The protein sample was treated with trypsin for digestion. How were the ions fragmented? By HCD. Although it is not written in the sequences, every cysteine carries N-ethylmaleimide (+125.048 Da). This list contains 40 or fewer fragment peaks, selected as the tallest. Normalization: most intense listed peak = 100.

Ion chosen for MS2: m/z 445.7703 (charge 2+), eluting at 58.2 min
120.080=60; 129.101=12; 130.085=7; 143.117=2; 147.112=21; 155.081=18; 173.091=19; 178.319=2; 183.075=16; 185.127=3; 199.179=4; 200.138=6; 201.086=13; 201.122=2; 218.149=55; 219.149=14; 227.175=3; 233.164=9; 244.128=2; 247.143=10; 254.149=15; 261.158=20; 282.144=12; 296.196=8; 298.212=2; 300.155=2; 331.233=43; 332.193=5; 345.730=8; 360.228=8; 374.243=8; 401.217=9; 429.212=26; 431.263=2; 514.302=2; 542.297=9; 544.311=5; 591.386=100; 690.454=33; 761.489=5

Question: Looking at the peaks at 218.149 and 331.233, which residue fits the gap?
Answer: The spacing of 113.084 matches leucine or isoleucine (L/I), whose residue mass is 113.084.

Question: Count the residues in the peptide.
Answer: It has 8 residues.

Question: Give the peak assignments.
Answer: 147.112 y1; 218.149 y2; 331.233 y3; 591.386 y5; 296.196 y5^2; 690.454 y6; 345.730 y6^2; 761.489 y7; 201.086 b2; 300.155 b3; 129.101 y1-18; 130.085 y1-17; 200.138 y2-18; 201.122 y2-17; 183.075 b2-18; 282.144 b3-18; 429.212 b4-18; 542.297 b5-18; 173.091 a2; 185.127 internal IA; 199.179 internal LI-28; 219.149 internal VF-28; 227.175 internal LI; 233.164 internal FL-28; 247.143 internal VF; 261.158 internal FL; 298.212 internal LIA; 360.228 internal VFL; 374.243 internal FLI; 431.263 internal AVFL; 120.080 imm(F)

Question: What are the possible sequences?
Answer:
1. EAVFLIAK [secure]

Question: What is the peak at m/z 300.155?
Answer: The peak at m/z 300.155 is b3: the first 3 residues (EAV), charge 1+.

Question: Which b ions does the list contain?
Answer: b2 and b3.